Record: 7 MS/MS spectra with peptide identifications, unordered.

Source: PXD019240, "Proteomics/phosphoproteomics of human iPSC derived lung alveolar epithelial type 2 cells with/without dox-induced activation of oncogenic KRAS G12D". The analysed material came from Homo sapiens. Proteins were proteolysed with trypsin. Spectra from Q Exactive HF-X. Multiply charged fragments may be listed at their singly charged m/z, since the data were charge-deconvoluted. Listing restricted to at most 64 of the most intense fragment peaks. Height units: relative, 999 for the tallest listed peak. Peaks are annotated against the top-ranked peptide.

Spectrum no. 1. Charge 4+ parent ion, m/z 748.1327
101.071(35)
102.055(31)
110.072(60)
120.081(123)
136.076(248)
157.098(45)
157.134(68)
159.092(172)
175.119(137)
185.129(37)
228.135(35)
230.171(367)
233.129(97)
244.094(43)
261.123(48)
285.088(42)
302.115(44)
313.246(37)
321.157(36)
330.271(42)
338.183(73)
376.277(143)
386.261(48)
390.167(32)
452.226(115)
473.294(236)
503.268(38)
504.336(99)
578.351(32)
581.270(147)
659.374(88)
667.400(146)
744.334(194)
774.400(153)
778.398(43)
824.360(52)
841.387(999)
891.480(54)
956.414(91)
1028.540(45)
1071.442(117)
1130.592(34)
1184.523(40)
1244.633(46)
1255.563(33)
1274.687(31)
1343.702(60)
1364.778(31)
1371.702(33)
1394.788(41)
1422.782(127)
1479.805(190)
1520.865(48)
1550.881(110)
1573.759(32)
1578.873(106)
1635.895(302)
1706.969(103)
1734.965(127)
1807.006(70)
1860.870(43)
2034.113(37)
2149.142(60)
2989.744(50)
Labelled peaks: y1 +R = 175.119, y2 +Y = 338.183, y3 +N = 452.226, y4 +E = 581.270, y5 +Y = 744.334, y6 +P = 841.387, y7 +D = 956.414, y8 +D = 1071.442, y9 +L = 1184.523, y10 +A = 1255.563, b2 +DK(tmt) = 473.294, b3 +W = 659.374, b4 +D = 774.400, b7 +QYK(tmt) = 1422.782, b8 +G = 1479.805, b9 +V = 1578.873, b10 +G = 1635.895, b11 +V = 1734.965, b14 +ALD = 2034.113, b15 +D = 2149.142, y2-NH3 = 321.157, y6-NH3 = 824.360, a7 = 1394.788, a9 = 1550.881, a11 = 1706.969, int. GV = 157.098, int. AL-CO = 157.134, int. AL = 185.129, int. GVA = 228.135, int. PY-CO = 233.129, int. DQ = 244.094, int. PY = 261.123, int. WD = 302.115, int. PYE = 390.167, int. YK(tmt)G = 578.351, imm(Q) = 101.071, imm(E) = 102.055, imm(Y) = 136.076, imm(W) = 159.092, intact tag = 230.171
Hits:
#1 DK(tmt)WDQYK(tmt)GVGVALDDPYENYR, probability 99%

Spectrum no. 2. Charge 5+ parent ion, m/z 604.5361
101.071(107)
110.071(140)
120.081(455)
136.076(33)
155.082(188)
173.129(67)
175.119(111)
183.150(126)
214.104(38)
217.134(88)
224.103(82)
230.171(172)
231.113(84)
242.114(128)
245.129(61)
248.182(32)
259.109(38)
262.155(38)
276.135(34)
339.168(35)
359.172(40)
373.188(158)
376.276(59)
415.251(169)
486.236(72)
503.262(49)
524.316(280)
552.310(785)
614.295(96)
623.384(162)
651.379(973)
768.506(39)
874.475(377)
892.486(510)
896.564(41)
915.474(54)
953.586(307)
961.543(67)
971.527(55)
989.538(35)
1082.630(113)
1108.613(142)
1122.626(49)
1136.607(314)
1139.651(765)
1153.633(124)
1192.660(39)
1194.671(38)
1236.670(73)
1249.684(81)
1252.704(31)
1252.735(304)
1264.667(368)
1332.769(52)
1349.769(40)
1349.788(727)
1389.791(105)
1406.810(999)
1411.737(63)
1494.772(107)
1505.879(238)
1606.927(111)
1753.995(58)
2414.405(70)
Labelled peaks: y1 +R = 175.119, y4 +HK(tmt)V = 768.506, y6 +GA = 896.564, y7 +G = 953.586, y8 +E = 1082.630, y9 +G = 1139.651, y10 +L = 1252.735, y11 +P = 1349.788, y12 +G = 1406.810, y13 +V = 1505.879, y14 +T = 1606.927, y15 +F = 1753.995, b2 +(tmt)-GQ = 415.251, b3 +H = 552.310, b4 +V = 651.379, b7 +PGS = 892.486, b8 +P = 989.538, b9 +F = 1136.607, b10 +Q = 1264.667, b11 +F = 1411.737, y9-NH3 = 1122.626, y11-NH3 = 1332.769, y12-NH3 = 1389.791, b7-H2O = 874.475, b8-H2O = 971.527, b12-H2O = 1494.772, a3 = 524.316, a4 = 623.384, a8 = 961.543, a9 = 1108.613, a10 = 1236.670, int. PG = 155.082, int. PF-CO = 217.134, int. PGS-H2O = 224.103, int. PGS = 242.114, int. PF = 245.129, int. FQ = 276.135, int. PGSP = 339.168, int. PFQ = 373.188, int. PGSPF = 486.236, int. PGSPFQ = 614.295, imm(Q) = 101.071, imm(H) = 110.071, imm(F) = 120.081, intact tag = 230.171
Hits:
#1 (tmt)-GQHVPGSPFQFTVGPLGEGGAHK(tmt)VR as its M+1 isotope, probability 99%

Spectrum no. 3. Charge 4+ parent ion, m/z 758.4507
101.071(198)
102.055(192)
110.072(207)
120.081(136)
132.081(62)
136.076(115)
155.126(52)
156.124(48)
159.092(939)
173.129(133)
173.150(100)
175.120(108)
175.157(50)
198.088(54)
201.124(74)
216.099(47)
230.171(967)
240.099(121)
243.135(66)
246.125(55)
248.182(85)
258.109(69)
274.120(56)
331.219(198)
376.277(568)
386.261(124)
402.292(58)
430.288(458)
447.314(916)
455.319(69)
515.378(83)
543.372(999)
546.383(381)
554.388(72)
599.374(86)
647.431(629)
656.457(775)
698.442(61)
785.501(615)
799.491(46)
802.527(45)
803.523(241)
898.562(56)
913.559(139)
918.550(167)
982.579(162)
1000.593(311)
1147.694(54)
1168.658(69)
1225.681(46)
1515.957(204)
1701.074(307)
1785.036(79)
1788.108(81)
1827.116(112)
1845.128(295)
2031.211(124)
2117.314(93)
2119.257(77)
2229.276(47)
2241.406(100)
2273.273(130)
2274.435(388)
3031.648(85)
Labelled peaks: y1 +K(tmt) = 376.277, y2 +A = 447.314, y3 +V = 546.383, y4 +T = 647.431, y6 +GV = 803.523, y7 +D = 918.550, b2 +TV = 201.124, y2-NH3 = 430.288, a2 = 173.129, int. PK(tmt)V = 554.388, int. GSPK(tmt) = 599.374, imm(Q) = 101.071, imm(E) = 102.055, imm(W) = 159.092, intact tag = 230.171
Hits:
#1 TVIIEQSWGSPK(tmt)VTK(tmt)DGVTVAK(tmt), probability 90%

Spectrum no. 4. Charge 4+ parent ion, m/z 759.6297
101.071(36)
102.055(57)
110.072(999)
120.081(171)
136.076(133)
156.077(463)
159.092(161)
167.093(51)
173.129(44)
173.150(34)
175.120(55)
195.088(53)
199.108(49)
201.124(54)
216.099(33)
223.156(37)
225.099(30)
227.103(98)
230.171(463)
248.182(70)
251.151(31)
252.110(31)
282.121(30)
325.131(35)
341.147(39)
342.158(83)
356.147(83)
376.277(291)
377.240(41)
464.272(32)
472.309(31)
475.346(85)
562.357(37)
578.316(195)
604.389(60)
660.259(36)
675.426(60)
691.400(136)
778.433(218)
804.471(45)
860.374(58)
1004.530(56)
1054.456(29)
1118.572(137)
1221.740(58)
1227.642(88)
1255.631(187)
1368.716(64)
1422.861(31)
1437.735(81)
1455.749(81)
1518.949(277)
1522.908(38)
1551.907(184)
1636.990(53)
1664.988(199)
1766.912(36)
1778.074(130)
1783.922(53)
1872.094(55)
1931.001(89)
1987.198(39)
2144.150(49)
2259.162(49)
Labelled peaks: y1 +H = 156.077, y2 +W = 342.158, y5 +GC(cam)T = 660.259, y7 +SL = 860.374, y9 +GH = 1054.456, b1 +(tmt)-F = 377.240, b2 +S = 464.272, b3 +N = 578.316, b4 +I = 691.400, b5 +S = 778.433, b7 +PE = 1004.530, b8 +N = 1118.572, b9 +H = 1255.631, b10 +I = 1368.716, b11 +S = 1455.749, b14 +LTN = 1783.922, b11-H2O = 1437.735, b14-NH3 = 1766.912, a9 = 1227.642, int. GH-CO = 167.093, int. IS-CO = 173.129, int. GH = 195.088, int. PE-CO = 199.108, int. IS = 201.124, int. TN = 216.099, int. HI-CO = 223.156, int. HS = 225.099, int. PE = 227.103, int. HI = 251.151, int. NH = 252.110, int. GHS = 282.121, int. PEN = 341.147, imm(E) = 102.055, imm(H) = 110.072, imm(F) = 120.081, imm(W) = 159.092, intact tag = 230.171
Hits:
#1 (tmt)-FSNISPENHISLTNVVGHSLGC(cam)TWH, probability 99%

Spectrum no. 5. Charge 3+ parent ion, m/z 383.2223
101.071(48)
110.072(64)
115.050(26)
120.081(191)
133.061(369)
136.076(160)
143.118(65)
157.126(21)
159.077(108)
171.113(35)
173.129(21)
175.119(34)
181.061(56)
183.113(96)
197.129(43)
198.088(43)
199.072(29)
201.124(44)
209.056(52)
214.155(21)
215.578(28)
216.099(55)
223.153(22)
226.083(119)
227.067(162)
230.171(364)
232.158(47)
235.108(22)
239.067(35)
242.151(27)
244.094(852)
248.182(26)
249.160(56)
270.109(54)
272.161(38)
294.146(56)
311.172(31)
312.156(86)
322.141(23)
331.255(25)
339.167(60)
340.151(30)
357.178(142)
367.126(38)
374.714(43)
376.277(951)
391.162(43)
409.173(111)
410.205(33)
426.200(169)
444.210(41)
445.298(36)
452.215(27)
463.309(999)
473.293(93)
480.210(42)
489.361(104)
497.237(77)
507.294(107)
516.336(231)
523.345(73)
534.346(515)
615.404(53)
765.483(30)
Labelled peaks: y1 +K(tmt) = 376.277, y2 +S = 463.309, y2++ = 232.158, y3 +A = 534.346, b2 +DQ = 244.094, b3 +L = 357.178, b4 +S = 444.210, y2-H2O = 445.298, y2-H2O++ = 223.153, y3-H2O = 516.336, y4-H2O = 615.404, b2-H2O = 226.083, b2-NH3 = 227.067, b3-H2O = 339.167, b3-NH3 = 340.151, b4-H2O = 426.200, b5-H2O = 497.237, a2 = 216.099, int. AV-CO = 143.118, int. SA = 159.077, int. AV = 171.113, int. LS-CO = 173.129, int. LS-H2O = 183.113, int. LS = 201.124, int. QL-CO = 214.155, int. QL = 242.151, int. LSA = 272.161, imm(Q) = 101.071, intact tag = 230.171
Hits:
#1 DQLSAVASK(tmt), probability 99%

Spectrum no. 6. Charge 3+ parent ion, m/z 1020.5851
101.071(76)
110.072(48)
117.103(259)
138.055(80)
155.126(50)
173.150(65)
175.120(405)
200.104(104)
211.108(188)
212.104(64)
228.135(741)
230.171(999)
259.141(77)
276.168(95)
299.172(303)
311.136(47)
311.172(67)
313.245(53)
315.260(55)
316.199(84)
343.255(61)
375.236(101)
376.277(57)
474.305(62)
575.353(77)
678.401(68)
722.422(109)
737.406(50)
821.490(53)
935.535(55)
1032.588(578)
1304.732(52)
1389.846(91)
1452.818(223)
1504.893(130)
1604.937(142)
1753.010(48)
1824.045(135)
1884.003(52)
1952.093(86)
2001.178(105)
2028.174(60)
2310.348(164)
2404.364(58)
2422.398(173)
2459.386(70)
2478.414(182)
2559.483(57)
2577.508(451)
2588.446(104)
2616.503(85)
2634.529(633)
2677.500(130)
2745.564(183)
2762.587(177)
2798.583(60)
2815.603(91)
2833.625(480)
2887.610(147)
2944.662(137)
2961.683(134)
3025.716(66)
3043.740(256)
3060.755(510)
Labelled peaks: y1 +R = 175.120, y2 +T = 276.168, y3 +V = 375.236, y4 +V = 474.305, y5 +T = 575.353, y6 +F = 722.422, y7 +V = 821.490, y8 +N = 935.535, y9 +P = 1032.588, y10 +K(tmt) = 1389.846, y12 +TN = 1604.937, y15 +EAF = 1952.093, b2 +VQ = 228.135, b3 +A = 299.172, b15 = 2028.174, y2-NH3 = 259.141, y19-NH3 = 2559.483, y20-NH3 = 2616.503, y22-NH3 = 2815.603, b2-NH3 = 211.108, int. GPG = 212.104, int. PNV = 311.172, imm(Q) = 101.071, intact tag = 230.171
Hits:
#1 VQAQGPGLK(tmt)EAFTNK(tmt)PNVFTVVTR, probability 99%

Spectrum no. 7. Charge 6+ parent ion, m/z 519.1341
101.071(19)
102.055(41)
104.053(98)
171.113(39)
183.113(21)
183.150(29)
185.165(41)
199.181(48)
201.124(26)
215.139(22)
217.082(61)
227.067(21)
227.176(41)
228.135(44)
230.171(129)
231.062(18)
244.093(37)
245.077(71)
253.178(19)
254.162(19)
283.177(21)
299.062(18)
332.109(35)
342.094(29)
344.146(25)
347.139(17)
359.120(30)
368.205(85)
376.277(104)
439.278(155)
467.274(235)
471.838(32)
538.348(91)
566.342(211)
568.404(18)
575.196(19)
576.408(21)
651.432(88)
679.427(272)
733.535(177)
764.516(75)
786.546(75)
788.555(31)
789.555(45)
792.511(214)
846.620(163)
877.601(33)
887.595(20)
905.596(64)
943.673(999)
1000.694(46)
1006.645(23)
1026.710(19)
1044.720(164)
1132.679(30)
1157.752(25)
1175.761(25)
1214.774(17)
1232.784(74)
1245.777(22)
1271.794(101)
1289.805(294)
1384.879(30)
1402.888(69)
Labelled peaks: y1 +K(tmt) = 376.277, y2 +K(tmt) = 733.535, y3 +L = 846.620, y4 +P = 943.673, y5 +T = 1044.720, y6 +M = 1175.761, y7 +G = 1232.784, y8 +G = 1289.805, y9 +L = 1402.888, b2 +RP = 254.162, b3 +N = 368.205, b4 +V = 467.274, b5 +V = 566.342, b6 +L = 679.427, b7 +L = 792.511, b8 +L = 905.596, b9 +T = 1006.645, y5-H2O = 1026.710, y6-H2O = 1157.752, y7-H2O = 1214.774, y8-H2O = 1271.794, y9-H2O = 1384.879, a4 = 439.278, a5 = 538.348, a6 = 651.432, a7 = 764.516, a8 = 877.601, int. LG = 171.113, int. LL-CO = 199.181, int. LT = 215.139, int. TD = 217.082, int. DE-H2O = 227.067, int. LL = 227.176, int. LGG = 228.135, int. DD = 231.062, int. DQ = 244.093, int. DE = 245.077, int. TDD = 332.109, int. DEV = 344.146, int. GGMT = 347.139, int. DDQ = 359.120, int. PLK(tmt) = 568.404, imm(Q) = 101.071, imm(E) = 102.055, imm(M) = 104.053, intact tag = 230.171
Hits:
#1 RPNVVLLLTDDQDEVLGGMTPLK(tmt)K(tmt), probability 99%